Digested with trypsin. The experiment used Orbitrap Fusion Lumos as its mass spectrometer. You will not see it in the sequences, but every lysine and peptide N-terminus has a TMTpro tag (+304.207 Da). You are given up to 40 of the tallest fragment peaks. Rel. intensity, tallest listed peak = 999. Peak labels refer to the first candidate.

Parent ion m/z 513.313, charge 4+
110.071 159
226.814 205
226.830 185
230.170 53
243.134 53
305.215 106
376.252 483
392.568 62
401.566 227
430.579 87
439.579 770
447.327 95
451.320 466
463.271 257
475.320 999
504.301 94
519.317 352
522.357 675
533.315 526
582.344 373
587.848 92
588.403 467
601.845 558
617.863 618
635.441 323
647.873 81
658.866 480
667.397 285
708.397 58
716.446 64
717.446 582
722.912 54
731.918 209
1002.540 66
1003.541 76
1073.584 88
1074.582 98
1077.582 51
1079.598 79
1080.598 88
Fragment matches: nothing assigned
Peptide: no confident match